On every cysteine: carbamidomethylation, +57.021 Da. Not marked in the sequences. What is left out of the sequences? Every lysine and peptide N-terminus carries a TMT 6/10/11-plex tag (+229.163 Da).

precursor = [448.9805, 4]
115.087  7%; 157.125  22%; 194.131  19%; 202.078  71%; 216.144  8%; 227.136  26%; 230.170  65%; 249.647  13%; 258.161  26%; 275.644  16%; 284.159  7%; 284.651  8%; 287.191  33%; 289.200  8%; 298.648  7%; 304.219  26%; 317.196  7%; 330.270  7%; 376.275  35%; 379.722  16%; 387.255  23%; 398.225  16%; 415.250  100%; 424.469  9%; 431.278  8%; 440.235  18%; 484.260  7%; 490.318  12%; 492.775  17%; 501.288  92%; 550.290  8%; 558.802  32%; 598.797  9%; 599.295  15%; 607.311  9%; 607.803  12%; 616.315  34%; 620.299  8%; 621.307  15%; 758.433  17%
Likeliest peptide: GQM[+15.9949]DDSRPGNNK [firm]
PTMs: oxidation on M3
Theoretical neutral mass: 1791.8939 Da
Mass error: -0.6 ppm
Explained intensity: 59%
Stretches of unproven order: S6-R7, P8-N10
Fragment ions:
376.275 y1 +K
490.318 y2 +N
758.433 y5 +PGN
379.722 y5^2
501.288 y7^2 +SR
558.802 y8^2 +D
616.315 y9^2 +D
287.191 b1 +G
415.250 b2 +Q
492.775 y7-NH3^2
550.290 y8-NH3^2
607.311 y9-H2O^2
607.803 y9-NH3^2
398.225 b2-NH3
387.255 a2
230.170 tag ion

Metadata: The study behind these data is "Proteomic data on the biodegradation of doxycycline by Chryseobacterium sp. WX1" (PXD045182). The sample was sourced from Chryseobacterium sp. P567. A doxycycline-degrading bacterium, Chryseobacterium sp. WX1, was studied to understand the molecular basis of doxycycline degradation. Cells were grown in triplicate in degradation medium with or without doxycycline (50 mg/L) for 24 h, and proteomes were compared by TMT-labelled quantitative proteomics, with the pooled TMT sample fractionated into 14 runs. Sample conditions: strain: WX1; material: cells; time: 24 h; medium: doxycycline degradation medium. Protease for the digest: trypsin. Spectra were acquired by HCD fragmentation; the instrument was Orbitrap Exploris 480.